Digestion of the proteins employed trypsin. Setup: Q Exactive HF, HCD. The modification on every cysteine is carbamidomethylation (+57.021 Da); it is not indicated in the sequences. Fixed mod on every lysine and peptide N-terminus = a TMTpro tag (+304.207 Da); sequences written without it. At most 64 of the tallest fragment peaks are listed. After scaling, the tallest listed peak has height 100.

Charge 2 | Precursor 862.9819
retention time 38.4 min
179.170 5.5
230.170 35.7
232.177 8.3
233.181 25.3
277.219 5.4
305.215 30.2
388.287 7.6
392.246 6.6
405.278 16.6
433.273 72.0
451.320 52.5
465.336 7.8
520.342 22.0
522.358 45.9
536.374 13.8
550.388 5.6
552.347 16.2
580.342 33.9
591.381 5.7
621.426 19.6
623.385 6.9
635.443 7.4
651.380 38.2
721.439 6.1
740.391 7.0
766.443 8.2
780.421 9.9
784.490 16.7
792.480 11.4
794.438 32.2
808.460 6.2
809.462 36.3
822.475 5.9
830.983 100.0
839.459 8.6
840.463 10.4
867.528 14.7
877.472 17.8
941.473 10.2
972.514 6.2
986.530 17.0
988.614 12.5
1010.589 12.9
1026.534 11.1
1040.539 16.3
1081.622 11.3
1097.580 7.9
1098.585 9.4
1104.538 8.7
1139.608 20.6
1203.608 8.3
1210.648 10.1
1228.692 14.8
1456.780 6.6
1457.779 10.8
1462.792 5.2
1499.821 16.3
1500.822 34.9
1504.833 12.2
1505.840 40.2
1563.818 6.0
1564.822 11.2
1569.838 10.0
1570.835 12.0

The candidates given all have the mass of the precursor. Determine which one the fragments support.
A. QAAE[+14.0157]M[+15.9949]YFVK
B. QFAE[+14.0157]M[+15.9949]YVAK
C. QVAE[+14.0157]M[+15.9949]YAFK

B, QFAE[+14.0157]M[+15.9949]YVAK. b and y ions matched: 3 for A, 11 for B and 2 for C.

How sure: 90%
Fragment ions: {"305.215": "intact tag", "405.278": "a(1)", "433.273": "b(1)", "451.320": "y(1)", "522.358": "y(2)", "552.347": "a(2)", "580.342": "b(2)", "621.426": "y(3)", "623.385": "a(3)", "651.380": "b(3)", "766.443": "a(4)", "784.490": "y(4)", "794.438": "b(4)", "830.983": "precursor-CH4SO^2+", "867.528": "y(5)-CH4SO", "877.472": "b(5)-CH4SO", "941.473": "b(5)", "1010.589": "y(6)-CH4SO", "1040.539": "b(6)-CH4SO", "1081.622": "y(7)-CH4SO", "1104.538": "b(6)", "1139.608": "b(7)-CH4SO", "1203.608": "b(7)", "1210.648": "b(8)-CH4SO", "1228.692": "y(8)-CH4SO"}